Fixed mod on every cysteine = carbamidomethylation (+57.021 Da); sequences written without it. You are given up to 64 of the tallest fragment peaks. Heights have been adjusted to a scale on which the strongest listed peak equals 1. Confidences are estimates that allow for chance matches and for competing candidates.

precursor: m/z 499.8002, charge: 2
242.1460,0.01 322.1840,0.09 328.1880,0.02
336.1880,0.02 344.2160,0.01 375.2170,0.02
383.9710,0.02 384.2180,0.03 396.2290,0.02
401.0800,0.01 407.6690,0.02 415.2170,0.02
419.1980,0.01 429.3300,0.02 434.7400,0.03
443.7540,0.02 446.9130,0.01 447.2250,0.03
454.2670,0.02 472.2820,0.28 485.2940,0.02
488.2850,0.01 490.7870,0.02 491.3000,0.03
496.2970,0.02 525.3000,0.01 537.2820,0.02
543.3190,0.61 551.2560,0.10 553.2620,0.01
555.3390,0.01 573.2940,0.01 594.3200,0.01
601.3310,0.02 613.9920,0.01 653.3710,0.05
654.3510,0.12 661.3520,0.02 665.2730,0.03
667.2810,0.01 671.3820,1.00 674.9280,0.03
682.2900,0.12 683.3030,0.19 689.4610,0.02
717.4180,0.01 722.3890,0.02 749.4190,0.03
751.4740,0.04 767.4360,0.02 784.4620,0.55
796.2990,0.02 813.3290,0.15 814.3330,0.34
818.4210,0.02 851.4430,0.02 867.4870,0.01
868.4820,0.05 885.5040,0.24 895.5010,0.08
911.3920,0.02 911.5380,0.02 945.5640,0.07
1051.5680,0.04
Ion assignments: 472.2820 y4; 543.3190 y5 +A; 671.3820 y6 +Q; 336.1880 y6++; 784.4620 y7 +L; 885.5040 y8 +T; 454.2670 y4-H2O; 653.3710 y6-H2O; 654.3510 y6-NH3; 767.4360 y7-NH3; 384.2180 y7-NH3++; 867.4870 y8-H2O; 868.4820 y8-NH3; 434.7400 y8-NH3++; 490.7870 precursor-H2O++; 242.1460 LQ internal
Likeliest peptide: LTLQAPLSR
Confidence: 0.99
Could also be: -
PTMs: none | Formula: C44H79N13O13 | Calculated mass: 997.5920 Da | Backbone bonds with an ion: 5 of 8 | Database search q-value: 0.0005 | Protein match: SnoaL-like domain-containing protein (PDIGIT_LOCUS2074, A0A9W4XQK3) | Protein positions: 34-42 | Taxon: Periconia digitata | Measured neutral mass: 997.586 Da

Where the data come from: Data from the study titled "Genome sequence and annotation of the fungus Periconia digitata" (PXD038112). In terms of species, the sample is from Periconia digitata. Recorded for this sample: strain: Y3 (CNCM I-4278); material: mycelium. Protein cleavage by trypsin. Spectra were acquired on timsTOF Pro.